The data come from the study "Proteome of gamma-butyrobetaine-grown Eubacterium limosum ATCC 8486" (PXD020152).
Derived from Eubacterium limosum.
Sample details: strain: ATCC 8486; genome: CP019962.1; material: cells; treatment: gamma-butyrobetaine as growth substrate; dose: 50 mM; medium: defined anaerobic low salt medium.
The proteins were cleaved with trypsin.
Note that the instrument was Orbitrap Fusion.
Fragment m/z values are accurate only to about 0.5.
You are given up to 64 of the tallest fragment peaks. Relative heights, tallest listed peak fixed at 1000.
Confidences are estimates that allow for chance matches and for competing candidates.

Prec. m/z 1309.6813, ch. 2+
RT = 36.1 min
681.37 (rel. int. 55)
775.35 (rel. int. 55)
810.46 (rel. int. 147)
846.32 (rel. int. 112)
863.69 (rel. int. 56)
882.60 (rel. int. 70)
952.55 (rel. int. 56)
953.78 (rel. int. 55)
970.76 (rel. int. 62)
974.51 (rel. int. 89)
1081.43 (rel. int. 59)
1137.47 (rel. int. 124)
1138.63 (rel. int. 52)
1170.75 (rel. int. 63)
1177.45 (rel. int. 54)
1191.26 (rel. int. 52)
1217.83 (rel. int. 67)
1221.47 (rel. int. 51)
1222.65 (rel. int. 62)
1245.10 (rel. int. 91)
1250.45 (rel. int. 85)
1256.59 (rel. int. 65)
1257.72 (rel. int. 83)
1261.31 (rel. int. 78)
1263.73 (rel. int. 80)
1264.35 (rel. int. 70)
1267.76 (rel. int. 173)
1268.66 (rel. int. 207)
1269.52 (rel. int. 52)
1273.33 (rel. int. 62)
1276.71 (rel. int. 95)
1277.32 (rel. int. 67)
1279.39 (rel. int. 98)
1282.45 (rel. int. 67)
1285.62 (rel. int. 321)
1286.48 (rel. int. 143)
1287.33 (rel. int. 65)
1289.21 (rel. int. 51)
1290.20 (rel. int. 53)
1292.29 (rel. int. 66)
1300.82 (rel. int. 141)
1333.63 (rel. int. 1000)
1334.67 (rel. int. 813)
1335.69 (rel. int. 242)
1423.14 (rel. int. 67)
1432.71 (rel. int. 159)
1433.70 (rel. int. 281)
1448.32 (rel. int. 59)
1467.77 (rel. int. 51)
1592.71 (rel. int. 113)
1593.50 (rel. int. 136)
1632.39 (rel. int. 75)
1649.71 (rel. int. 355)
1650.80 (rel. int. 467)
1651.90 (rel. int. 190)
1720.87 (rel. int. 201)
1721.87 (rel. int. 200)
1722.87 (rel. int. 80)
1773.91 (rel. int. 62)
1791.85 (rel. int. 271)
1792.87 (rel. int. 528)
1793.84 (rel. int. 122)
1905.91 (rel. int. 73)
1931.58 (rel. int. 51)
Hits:
1. QSLAISNIAAGC(cam)VPVYQASVEAIEK | 0.90
Mods: carbamidomethylation on C12 | Precursor mass error: +2.3 ppm | Explained intensity: 51% | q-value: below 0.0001 | Measured neutral mass: 2617.348 Da | Order taken from the database: Q1-I8, P14-V15, S19-K25
Interpreted peaks:
681.37 (rel. int. 55) n/a
775.35 (rel. int. 55) y7
810.46 (rel. int. 147) b8-NH3
846.32 (rel. int. 112) y8
863.69 (rel. int. 56) n/a
882.60 (rel. int. 70) n/a
952.55 (rel. int. 56) b10-NH3
953.78 (rel. int. 55) n/a
970.76 (rel. int. 62) n/a
974.51 (rel. int. 89) y9
1081.43 (rel. int. 59) n/a
1137.47 (rel. int. 124) y10
1138.63 (rel. int. 52) y10 M+1
1170.75 (rel. int. 63) n/a
1177.45 (rel. int. 54) n/a
1191.26 (rel. int. 52) n/a
1217.83 (rel. int. 67) n/a
1221.47 (rel. int. 51) n/a
1222.65 (rel. int. 62) n/a
1245.10 (rel. int. 91) n/a
1250.45 (rel. int. 85) n/a
1256.59 (rel. int. 65) n/a
1257.72 (rel. int. 83) n/a
1261.31 (rel. int. 78) n/a
1263.73 (rel. int. 80) n/a
1264.35 (rel. int. 70) n/a
1267.76 (rel. int. 173) n/a
1268.66 (rel. int. 207) b13-NH3
1269.52 (rel. int. 52) b13-NH3 M+1
1273.33 (rel. int. 62) n/a
1276.71 (rel. int. 95) n/a
1277.32 (rel. int. 67) n/a
1279.39 (rel. int. 98) n/a
1282.45 (rel. int. 67) n/a
1285.62 (rel. int. 321) b13
1286.48 (rel. int. 143) b13 M+1
1287.33 (rel. int. 65) n/a
1289.21 (rel. int. 51) n/a
1290.20 (rel. int. 53) n/a
1292.29 (rel. int. 66) n/a
1300.82 (rel. int. 141) precursor-H2O^2
1333.63 (rel. int. 1000) y12
1334.67 (rel. int. 813) y12 M+1
1335.69 (rel. int. 242) n/a
1423.14 (rel. int. 67) n/a
1432.71 (rel. int. 159) y13
1433.70 (rel. int. 281) n/a
1448.32 (rel. int. 59) n/a
1467.77 (rel. int. 51) n/a
1592.71 (rel. int. 113) y14
1593.50 (rel. int. 136) n/a
1632.39 (rel. int. 75) n/a
1649.71 (rel. int. 355) y15
1650.80 (rel. int. 467) n/a
1651.90 (rel. int. 190) n/a
1720.87 (rel. int. 201) y16
1721.87 (rel. int. 200) y16 M+1
1722.87 (rel. int. 80) n/a
1773.91 (rel. int. 62) y17-H2O
1791.85 (rel. int. 271) y17
1792.87 (rel. int. 528) n/a
1793.84 (rel. int. 122) n/a
1905.91 (rel. int. 73) n/a
1931.58 (rel. int. 51) n/a